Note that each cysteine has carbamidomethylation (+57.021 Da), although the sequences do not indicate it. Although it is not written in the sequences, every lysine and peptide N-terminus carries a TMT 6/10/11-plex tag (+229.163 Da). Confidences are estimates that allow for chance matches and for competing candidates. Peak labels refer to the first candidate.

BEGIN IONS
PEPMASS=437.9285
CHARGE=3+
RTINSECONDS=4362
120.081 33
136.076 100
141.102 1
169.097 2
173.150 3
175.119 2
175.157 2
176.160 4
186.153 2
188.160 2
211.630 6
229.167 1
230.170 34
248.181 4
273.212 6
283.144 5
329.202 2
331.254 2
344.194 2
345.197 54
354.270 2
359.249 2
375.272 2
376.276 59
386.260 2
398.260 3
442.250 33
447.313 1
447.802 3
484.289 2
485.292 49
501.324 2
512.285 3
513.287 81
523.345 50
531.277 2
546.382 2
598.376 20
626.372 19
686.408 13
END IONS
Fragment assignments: 120.081: imm F, 136.076: imm Y, 141.102: int(PA-28), 169.097: int(PA), 230.170: cleaved tag, 345.197: b1, 359.249: y1-17, 376.276: y1, 442.250: b2, 485.292: a3, 513.287: b3, 523.345: y2, 598.376: a4, 626.372: b4, 686.408: y3
Interpretation: DPAIYFK, probability 0.99
Chemical formula: C58[13C]8H100N10[15N]2O15 | Calculated monoisotopic mass: 1310.7640 Da | Precursor mass error: -0.3 ppm | Precursor neutral mass: 1310.764 Da | Peptide ends: one end was not made by the enzyme | Order not fixed by the main ion series: none

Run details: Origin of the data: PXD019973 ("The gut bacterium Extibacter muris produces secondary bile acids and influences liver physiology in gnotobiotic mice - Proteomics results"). The sample was taken from Mus musculus. Sample details: material: liver. Enzyme: trypsin. What were the spectra measured on? Q Exactive HF.